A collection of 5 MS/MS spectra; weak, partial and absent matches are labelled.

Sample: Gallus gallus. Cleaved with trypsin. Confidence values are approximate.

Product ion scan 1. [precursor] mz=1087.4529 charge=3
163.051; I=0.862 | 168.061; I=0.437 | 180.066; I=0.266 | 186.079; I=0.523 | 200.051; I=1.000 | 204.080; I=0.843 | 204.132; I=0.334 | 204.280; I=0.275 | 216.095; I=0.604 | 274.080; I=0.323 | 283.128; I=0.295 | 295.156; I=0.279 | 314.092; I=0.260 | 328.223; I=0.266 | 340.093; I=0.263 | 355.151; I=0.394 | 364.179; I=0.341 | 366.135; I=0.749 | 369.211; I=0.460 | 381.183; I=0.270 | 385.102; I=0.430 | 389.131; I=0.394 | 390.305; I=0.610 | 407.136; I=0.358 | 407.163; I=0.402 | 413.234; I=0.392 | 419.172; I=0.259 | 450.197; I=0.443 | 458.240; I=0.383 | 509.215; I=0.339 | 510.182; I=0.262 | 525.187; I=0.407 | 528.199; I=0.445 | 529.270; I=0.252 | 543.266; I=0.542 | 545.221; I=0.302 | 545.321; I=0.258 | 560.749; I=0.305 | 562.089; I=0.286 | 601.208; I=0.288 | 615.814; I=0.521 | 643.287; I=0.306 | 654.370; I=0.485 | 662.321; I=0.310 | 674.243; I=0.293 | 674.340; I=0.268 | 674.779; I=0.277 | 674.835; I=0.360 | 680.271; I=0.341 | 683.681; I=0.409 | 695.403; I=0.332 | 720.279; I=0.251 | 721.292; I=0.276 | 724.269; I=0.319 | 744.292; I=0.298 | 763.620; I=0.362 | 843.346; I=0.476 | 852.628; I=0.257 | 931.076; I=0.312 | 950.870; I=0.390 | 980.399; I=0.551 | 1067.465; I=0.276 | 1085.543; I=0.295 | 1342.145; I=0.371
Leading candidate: QSNSQYMASSYLSLSASDWSSHETYTC[Carbamidomethyl]R[Methyl]
P(correct): 25%
Also possible: QSNSQYMASSYLSLSASDWSSHE[Methyl]TYTC[Carbamidomethyl]R, 15%; something else, 60%
The peaks do not settle the modification site.
Assigned peaks, assuming the first: 216.10 = b2+, 450.20 = y3+, 528.20 = b5-NH3+, 545.22 = b5+, 843.35 = y6+, 950.87 = y16++, 980.40 = y7+, 1067.47 = y8+

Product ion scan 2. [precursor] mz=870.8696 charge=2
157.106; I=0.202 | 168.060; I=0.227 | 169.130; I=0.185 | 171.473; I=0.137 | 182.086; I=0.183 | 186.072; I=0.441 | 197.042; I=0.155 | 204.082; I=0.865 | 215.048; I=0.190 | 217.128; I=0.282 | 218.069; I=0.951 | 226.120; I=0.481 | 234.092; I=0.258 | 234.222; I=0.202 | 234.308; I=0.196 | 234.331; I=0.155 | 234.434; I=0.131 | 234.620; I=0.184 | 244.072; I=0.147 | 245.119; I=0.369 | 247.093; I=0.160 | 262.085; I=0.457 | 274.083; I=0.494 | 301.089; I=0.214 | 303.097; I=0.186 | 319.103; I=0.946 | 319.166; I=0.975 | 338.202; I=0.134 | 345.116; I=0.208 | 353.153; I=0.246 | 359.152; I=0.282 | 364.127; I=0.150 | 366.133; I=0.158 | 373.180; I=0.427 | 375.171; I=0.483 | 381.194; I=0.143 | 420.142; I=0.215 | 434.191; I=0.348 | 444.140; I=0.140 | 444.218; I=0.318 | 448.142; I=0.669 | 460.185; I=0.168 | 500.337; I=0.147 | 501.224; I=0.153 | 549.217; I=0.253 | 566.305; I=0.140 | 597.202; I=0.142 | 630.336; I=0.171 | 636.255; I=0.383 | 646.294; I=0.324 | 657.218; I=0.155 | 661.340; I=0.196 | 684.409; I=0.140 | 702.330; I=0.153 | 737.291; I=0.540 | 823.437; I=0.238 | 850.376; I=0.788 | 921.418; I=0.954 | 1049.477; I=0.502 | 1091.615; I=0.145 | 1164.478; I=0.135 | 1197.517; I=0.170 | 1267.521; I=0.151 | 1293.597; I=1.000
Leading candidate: C[Propionamide]SGEPFQAITSDDSGR
P(correct): 75%
Also possible: something else, 25%
Assigned peaks: 157.11 = y1-H2O+, 234.09 = a2+, 244.07 = b2-H2O+, 262.09 = b2+, 301.09 = b3-H2O+, 319.10 = b3+, 319.17 = y3+, 373.18 = int PFQ, 420.14 = a4+, 434.19 = y4+, 444.22 = int PFQA, 448.14 = b4+, 549.22 = y5+, 636.26 = y6+, 737.29 = y7+, 850.38 = y8+, 921.42 = y9+, 1049.48 = y10+, 1293.60 = y12+

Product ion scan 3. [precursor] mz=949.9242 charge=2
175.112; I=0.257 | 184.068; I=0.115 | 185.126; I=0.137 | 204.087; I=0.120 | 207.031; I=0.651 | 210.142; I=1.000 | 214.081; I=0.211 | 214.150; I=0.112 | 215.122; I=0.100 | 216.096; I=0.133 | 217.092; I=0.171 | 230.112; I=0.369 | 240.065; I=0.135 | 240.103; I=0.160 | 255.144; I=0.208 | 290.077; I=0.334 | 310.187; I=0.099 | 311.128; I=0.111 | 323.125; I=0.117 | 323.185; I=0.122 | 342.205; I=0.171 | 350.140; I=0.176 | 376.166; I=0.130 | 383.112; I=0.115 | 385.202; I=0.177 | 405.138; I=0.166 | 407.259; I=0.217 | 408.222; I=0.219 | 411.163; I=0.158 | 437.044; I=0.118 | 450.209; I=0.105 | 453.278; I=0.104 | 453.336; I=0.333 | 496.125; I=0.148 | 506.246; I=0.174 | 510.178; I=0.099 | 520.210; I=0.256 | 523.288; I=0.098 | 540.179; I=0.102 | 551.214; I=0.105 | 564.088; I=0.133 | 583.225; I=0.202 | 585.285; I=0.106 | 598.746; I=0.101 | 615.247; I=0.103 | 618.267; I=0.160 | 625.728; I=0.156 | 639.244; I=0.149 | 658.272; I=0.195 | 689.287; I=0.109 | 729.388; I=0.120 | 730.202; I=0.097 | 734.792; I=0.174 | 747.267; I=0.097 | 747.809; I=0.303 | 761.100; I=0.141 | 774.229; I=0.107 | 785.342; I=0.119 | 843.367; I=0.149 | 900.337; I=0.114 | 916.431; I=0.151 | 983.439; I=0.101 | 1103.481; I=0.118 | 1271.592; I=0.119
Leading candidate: unidentified

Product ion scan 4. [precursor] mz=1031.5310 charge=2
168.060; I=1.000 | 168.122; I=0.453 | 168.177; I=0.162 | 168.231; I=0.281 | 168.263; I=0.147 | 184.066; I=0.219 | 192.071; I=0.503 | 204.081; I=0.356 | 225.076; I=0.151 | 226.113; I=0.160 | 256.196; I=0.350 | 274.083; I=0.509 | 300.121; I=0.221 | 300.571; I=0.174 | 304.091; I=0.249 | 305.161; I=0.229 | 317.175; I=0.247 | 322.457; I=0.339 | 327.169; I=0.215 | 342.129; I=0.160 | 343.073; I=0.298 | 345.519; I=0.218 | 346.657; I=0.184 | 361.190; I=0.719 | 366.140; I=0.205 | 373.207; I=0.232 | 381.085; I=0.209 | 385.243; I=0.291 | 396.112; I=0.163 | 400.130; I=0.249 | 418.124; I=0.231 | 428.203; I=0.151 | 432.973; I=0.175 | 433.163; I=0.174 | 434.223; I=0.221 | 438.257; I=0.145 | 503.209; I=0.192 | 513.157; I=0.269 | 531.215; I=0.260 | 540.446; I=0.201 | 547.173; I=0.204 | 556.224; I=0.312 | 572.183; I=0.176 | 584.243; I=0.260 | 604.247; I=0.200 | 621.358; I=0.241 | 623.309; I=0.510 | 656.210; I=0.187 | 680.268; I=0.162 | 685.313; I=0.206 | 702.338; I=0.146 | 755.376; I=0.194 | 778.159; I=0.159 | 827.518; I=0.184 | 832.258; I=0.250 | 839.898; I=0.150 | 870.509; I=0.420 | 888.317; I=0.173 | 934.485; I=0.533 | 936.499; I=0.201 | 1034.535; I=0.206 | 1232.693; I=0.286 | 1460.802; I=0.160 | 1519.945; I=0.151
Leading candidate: E[Methyl]C[Carbamidomethyl]NLAEVPTHAVVVRPEK
P(correct): 40%
Also possible: something else, 60%
Assigned peaks: 304.09 = b2+, 373.21 = y3+, 531.22 = b4+, 584.24 = b5-H2O+, 1232.69 = y11+, 1460.80 = y13+

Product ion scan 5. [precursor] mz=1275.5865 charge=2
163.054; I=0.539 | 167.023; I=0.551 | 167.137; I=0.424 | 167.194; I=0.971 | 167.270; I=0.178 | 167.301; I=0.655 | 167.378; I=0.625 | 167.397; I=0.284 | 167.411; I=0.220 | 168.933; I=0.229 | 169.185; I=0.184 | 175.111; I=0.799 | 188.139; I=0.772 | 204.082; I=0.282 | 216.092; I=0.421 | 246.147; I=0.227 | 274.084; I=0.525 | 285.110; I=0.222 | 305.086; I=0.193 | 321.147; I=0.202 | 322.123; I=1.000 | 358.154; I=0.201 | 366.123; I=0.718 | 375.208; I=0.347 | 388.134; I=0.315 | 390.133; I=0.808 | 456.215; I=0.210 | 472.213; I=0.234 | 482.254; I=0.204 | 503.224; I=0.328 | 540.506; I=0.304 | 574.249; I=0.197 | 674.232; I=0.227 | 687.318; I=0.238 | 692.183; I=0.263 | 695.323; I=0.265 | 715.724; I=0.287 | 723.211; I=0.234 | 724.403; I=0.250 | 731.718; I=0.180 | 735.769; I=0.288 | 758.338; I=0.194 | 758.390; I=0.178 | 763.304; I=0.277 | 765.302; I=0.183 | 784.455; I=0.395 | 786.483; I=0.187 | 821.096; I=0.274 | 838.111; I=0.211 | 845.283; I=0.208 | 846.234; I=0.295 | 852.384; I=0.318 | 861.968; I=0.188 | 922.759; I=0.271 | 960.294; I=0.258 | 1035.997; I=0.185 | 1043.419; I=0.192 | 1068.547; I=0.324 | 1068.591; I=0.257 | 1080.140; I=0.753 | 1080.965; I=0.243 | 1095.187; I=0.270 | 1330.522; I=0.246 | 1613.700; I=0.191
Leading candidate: none found